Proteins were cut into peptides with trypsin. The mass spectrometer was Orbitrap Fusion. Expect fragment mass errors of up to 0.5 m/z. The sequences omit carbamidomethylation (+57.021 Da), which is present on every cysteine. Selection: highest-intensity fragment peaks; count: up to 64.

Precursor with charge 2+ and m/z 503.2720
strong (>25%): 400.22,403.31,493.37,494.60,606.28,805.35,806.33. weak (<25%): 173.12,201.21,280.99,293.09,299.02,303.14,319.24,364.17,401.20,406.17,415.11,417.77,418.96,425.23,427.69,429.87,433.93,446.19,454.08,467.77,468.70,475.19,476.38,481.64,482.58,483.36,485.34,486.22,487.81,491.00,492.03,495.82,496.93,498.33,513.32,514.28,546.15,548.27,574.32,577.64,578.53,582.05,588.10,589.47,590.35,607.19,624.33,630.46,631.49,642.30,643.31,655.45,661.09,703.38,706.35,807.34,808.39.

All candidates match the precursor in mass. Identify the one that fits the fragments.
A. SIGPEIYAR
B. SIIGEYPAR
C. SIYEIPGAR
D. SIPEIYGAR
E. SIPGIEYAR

C

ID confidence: firm, 99%
Ion assignments: a2 (173.12), b2 (201.21), y3 (303.14), b3 (364.17), y4 (400.22), y4 isotope (401.20), y7^2 (403.31), b4-H2O (475.19), precursor-H2O^2 (494.60), y5 (513.32), y5 isotope (514.28), b5 (606.28), b5 isotope (607.19), y6-H2O (624.33), y6 (642.30), y6 isotope (643.31), b6 (703.38), y7 (805.35), y7 isotope (806.33)